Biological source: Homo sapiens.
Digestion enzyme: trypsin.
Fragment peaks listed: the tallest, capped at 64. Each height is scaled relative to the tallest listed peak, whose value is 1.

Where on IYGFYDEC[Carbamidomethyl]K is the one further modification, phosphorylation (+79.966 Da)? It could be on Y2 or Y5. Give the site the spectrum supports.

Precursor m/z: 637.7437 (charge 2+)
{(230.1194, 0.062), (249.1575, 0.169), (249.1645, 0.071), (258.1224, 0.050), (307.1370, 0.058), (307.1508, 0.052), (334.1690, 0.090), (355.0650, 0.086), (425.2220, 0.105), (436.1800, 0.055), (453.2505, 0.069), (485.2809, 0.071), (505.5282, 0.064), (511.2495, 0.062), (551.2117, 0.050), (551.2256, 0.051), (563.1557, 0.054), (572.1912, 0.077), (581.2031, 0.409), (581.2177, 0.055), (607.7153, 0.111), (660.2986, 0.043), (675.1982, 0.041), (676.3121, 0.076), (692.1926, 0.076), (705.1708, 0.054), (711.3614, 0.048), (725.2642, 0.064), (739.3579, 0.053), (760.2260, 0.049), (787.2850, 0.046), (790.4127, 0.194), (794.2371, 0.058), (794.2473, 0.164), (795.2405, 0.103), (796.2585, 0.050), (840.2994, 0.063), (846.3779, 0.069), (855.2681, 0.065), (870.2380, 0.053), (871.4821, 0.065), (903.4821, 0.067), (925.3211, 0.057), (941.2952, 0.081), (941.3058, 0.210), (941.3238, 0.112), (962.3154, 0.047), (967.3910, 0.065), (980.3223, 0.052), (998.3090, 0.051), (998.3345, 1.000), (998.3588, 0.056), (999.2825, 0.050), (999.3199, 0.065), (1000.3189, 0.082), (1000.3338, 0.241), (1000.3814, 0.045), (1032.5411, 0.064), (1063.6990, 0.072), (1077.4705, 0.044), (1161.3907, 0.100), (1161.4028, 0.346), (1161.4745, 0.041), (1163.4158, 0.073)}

The site is Y5, and the peptide is written IYGFY[Phospho]DEC[Carbamidomethyl]K. Checked against y5 at 794.2473, y6 at 941.3058 and y7 at 998.3345: Y5 fits, no fit for Y2.

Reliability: almost certain, 99%
Fragment assignments: 249.1575 = a2, 436.1800 = y3, 551.2117 = y4, 563.1557 = int. GFY[Phospho]D, 572.1912 = y8-H2O++, 581.2031 = y8++, 794.2473 = y5, 941.3058 = y6, 980.3223 = y7-H2O, 998.3345 = y7, 1161.3907 = y8